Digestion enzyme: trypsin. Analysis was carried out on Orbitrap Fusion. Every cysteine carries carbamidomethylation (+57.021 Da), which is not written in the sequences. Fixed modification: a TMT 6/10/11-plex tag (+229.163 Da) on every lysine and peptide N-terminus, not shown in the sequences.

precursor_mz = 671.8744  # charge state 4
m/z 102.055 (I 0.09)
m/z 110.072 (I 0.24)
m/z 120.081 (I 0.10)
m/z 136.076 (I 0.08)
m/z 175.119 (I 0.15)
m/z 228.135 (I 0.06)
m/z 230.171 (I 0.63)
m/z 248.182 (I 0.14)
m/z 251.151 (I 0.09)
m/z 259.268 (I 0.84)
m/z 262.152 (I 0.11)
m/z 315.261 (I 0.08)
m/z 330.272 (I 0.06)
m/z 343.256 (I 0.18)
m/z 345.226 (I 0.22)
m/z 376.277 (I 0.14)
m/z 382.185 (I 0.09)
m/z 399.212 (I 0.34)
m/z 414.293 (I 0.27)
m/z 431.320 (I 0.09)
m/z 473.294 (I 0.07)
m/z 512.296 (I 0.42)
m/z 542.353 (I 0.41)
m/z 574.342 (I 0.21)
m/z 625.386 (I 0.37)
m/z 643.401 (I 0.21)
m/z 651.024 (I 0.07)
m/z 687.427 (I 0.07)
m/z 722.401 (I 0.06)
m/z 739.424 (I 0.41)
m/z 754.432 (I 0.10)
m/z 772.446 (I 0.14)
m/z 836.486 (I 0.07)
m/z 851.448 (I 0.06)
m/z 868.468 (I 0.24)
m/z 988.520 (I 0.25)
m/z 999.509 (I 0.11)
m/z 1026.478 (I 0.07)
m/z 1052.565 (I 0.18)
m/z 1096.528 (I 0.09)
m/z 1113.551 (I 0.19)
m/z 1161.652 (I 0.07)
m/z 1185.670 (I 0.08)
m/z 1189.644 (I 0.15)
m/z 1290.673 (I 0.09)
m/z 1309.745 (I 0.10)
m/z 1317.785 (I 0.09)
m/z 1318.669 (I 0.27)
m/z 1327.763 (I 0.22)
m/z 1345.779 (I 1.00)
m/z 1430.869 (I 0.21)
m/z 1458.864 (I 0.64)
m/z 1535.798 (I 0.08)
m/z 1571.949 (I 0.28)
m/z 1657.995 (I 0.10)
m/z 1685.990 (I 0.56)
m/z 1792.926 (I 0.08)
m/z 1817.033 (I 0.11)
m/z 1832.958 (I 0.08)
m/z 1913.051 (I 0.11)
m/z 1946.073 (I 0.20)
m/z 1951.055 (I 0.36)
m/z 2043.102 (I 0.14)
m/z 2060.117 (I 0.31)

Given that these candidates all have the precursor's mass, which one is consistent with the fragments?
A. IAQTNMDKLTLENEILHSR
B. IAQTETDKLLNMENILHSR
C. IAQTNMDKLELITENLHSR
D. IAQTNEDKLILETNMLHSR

Candidate B.

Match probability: 99%
Marked peaks: 102.055 (imm(E)) | 110.072 (imm(H)) | 175.119 (y1) | 228.135 (internal-LN) | 230.171 (intact tag) | 251.151 (internal-LH) | 262.152 (y2) | 315.261 (a1) | 343.256 (b1) | 382.185 (y3-NH3) | 399.212 (y3) | 414.293 (b2) | 473.294 (internal-DK) | 512.296 (y4) | 542.353 (b3) | 574.342 (internal-TDK) | 625.386 (y5) | 643.401 (b4) | 687.427 (internal-TDKL) | 722.401 (y6-NH3) | 739.424 (y6) | 754.432 (b5-H2O) | 772.446 (b5) | 851.448 (y7-NH3) | 868.468 (y7) | 988.520 (b7) | 999.509 (y8) | 1096.528 (y9-NH3) | 1113.551 (y9) | 1317.785 (a8) | 1327.763 (b8-H2O) | 1345.779 (b8) | 1430.869 (a9) | 1458.864 (b9) | 1571.949 (b10) | 1657.995 (a11) | 1685.990 (b11) | 1817.033 (b12) | 1913.051 (y14) | 1946.073 (b13) | 2043.102 (b14-NH3) | 2060.117 (b14)